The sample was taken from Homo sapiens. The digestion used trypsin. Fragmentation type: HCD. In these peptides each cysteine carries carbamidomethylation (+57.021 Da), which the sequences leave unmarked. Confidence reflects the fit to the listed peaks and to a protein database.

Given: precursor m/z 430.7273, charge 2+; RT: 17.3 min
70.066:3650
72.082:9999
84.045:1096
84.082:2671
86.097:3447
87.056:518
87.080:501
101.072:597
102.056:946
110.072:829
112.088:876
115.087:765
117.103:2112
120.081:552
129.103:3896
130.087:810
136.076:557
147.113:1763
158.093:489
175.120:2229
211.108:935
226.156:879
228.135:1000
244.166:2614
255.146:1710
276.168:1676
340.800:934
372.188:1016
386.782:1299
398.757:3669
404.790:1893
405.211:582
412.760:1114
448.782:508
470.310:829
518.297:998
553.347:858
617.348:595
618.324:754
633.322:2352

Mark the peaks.
y1 +R = 175.12 | y2 +T = 276.17 | y3 +E = 405.21 | y4 +L = 518.30 | y5 +D = 633.32 | b2 +VQ = 228.14 | y1-NH3 = 158.09 | y6-H2O++ = 372.19 | b2-NH3 = 211.11 | V immonium = 72.08 | E-H2O immonium = 84.05 | L/I immonium = 86.10 | Q immonium = 101.07 | E immonium = 102.06 | R-NH3 immonium = 112.09

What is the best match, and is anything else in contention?
VQDLETR (almost certain, 99%)

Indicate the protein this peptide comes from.
Homer protein homolog 3 (HOMER3, Q9NSC5), residues 297 to 303.

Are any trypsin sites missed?
The peptide contains none.